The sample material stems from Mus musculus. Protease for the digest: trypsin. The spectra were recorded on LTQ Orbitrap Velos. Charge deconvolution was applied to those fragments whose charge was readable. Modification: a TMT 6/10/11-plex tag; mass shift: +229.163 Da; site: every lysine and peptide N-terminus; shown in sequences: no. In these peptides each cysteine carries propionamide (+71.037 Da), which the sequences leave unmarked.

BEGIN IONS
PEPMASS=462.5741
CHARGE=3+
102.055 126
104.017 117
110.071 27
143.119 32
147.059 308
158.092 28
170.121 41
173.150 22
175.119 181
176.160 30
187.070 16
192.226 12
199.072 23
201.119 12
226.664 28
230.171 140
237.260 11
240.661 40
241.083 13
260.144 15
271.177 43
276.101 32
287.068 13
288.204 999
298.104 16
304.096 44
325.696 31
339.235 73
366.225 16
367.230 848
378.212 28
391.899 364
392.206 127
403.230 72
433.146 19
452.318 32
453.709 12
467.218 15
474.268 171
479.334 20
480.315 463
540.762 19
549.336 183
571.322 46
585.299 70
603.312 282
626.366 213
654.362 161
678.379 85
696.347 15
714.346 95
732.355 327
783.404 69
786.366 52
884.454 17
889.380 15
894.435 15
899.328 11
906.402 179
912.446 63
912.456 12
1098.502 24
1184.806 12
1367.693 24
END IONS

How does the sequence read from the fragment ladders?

For the precursor at m/z 462.5741 in charge state 3+, the neutral mass is 1384.700 Da.

In the y series, reading runs from the C-terminus and begins at water plus a proton (19.018):
y1 175.119: +156.101 = R
y2 288.204: +113.085 = L/I
y3 403.230: +115.026 = D
y4 474.268: +71.038 = A
y5 603.312: +129.044 = E
y6 732.355: +129.043 = E
y7 906.402: +174.047 = C(+71.04)
Step from the final y ion to the whole peptide (MH+): 479.31 = maybe H + L/I, after taking off the terminal +229.16; order not shown

b series, reading in from the N-terminus, initial value a proton (1.007):
b1 367.230: +366.223 = H with the terminal +229.16
b2 480.315: +113.085 = L/I
b3 654.362: +174.047 = C(+71.04)
b4 783.404: +129.042 = E
b5 912.446: +129.042 = E
b7 1098.502: +186.056 = maybe A + D, or E + G; order not shown
Mass difference, last b ion to MH+ minus H2O: 269.20 = maybe L/I + R; order not shown

This spectrum was matched to HLCEEADIR, which has a computed mass of 1384.697 Da. The ladders do not distinguish L from I.

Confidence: 0.99
Annotation: imm E 102.055; imm H 110.071; y1-NH3 158.092; y1 175.119; int(AD) 187.070; whole tag 230.171; b2++ 240.661; y2-NH3 271.177; int(CE-CO) 276.101; y2 288.204; int(CE) 304.096; a1 339.235; b1 367.230; b4++ 392.206; y3 403.230; a2 452.318; y4 474.268; b2 480.315; y5-H2O 585.299; y5 603.312; a3 626.366; b3 654.362; y6-H2O 714.346; y6 732.355; b4 783.404; a5 884.454; y7-NH3 889.380; b5-H2O 894.435; y7 906.402; b5 912.446; b7 1098.502